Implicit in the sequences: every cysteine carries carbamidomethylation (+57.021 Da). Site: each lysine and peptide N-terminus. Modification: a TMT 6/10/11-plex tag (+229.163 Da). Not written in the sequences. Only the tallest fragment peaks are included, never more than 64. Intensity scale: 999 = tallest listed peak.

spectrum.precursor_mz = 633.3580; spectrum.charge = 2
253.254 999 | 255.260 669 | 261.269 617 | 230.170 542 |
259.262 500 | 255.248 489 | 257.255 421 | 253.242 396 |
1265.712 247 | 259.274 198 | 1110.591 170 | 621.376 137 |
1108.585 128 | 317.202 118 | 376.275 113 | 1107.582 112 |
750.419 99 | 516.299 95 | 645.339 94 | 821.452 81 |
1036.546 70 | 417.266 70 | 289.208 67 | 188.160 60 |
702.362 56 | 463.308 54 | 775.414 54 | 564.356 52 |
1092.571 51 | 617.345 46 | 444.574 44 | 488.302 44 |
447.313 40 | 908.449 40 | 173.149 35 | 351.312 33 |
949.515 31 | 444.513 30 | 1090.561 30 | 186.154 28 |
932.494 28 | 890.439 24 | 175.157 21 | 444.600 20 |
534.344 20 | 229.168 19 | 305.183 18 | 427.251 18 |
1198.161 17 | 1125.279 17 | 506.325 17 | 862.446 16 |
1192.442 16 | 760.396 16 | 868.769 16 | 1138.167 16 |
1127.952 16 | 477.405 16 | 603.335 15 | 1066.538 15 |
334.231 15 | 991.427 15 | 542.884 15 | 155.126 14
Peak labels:
- y1+ +K, 376.28
- y2+ +S, 463.31
- y3+ +T, 564.36
- y4+ +G, 621.38
- y5+ +E, 750.42
- y6+ +A, 821.45
- y7+ +Q, 949.52
- b1+ +S, 317.20
- b3+ +QA, 516.30
- b4+ +E, 645.34
- b5+ +G, 702.36
- b7+ +TS, 890.44
- y7-NH3+, 932.49
- b2-H2O+, 427.25
- a1+, 289.21
- a2+, 417.27
- a3+, 488.30
- a4+, 617.35
- a7+, 862.45
- prec+, 1265.71
- whole tag, 230.17
Peptide: SQAEGTSK
Match confidence: almost certain, 99%
Next best: n/a
Chemical formula: C47[13C]8H94N12[15N]2O19
Precursor error: -1.1 ppm
Matched intensity: 27%
Protein's organism: Mytilus galloprovincialis
Precursor neutral mass: 1264.701 Da
Order not fixed by the main ion series: none

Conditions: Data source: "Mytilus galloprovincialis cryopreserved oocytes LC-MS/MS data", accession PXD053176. Biological source: Mytilus galloprovincialis. The sample: material: oocytes; multiplexed conditions: seawater control, DMSO 1.5 M, ethylene glycol 1.5 M, each cryoprotectant with flash freezing or monitored slow freezing; fraction: 3. For digestion, trypsin was used. Instrument for these spectra: LTQ Orbitrap Elite.